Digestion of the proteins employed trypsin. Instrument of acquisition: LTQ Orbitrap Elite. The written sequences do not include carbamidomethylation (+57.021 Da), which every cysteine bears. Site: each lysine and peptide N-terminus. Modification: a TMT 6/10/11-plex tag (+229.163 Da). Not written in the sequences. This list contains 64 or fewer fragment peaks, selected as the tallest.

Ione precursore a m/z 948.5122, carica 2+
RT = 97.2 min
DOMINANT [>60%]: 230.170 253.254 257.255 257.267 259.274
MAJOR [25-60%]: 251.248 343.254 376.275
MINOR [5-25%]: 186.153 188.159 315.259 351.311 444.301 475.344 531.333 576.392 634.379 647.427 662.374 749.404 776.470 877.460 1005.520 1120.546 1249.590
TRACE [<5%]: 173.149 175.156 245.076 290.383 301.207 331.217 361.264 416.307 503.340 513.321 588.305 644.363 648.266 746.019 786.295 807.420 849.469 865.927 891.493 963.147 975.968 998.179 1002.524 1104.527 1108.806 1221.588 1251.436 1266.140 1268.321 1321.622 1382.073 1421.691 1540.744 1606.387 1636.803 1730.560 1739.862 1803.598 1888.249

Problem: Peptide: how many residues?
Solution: A total of 13 residues.

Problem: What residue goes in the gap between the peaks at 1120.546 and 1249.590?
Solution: Between the peaks lies a gap of 129.044, matching glutamate (E), for which the residue mass is 129.043.

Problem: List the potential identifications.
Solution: LTSMSQQDEATVK, probability 99%

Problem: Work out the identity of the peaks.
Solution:
mz,ion
230.170,whole tag
315.259,a1
343.254,b1
376.275,y1
416.307,a2
444.301,b2
475.344,y2
503.340,a3
513.321,b3-H2O
531.333,b3
576.392,y3
634.379,a4
644.363,b4-H2O
647.427,y4
662.374,b4
749.404,b5
776.470,y5
849.469,a6
877.460,b6
891.493,y6
1002.524,y7-NH3
1005.520,b7
1120.546,b8
1221.588,a9
1249.590,b9
1421.691,b11

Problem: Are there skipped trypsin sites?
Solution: No missed sites.

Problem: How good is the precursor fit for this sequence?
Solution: Calculated m/z 948.5111 implies an error of +1.2 ppm.

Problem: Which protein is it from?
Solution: Mitochondrial import inner membrane translocase subunit (MGAL_10B037066, A0A8B6CF67), residues 73 to 85.

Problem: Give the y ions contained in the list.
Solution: y1, y2, y3, y4, y5 and y6.